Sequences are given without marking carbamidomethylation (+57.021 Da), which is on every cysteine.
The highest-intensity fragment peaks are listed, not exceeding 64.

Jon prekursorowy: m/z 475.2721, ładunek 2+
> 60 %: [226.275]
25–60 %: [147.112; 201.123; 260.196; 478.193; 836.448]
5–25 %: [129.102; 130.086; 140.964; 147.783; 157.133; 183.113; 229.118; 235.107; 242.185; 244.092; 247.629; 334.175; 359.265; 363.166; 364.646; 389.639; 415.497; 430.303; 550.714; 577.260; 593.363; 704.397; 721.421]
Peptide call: LDQYAVLK
Certainty: 99%
Mods: none
Chemical formula: C44H72N10O13
Calculated monoisotopic mass: 948.5280 Da
From protein: Large ribosomal subunit protein uL23c (CHLRE_06g282500v5, A8J239)
Residues: 62-69
Measured neutral mass: 948.530 Da
Order taken from the database: none
Labelled peaks: 129.102 -> y1-18 | 130.086 -> y1-17 | 147.112 -> y1 | 201.123 -> a2 | 229.118 -> b2 | 235.107 -> internal YA | 242.185 -> y2-18 | 244.092 -> internal DQ | 260.196 -> y2 | 334.175 -> internal YAV | 359.265 -> y3 | 363.166 -> internal QYA | 430.303 -> y4 | 478.193 -> internal DQYA | 593.363 -> y5 | 704.397 -> y6-17 | 721.421 -> y6 | 836.448 -> y7

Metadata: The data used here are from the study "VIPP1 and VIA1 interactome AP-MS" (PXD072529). Organisms in this study: Synechocystis sp. PCC 6803 and Chlamydomonas reinhardtii. Recorded for this sample: extract: co-immunoprecipitation eluate, in-gel trypsin digest. Digestion was done with trypsin. Spectra were acquired by HCD fragmentation.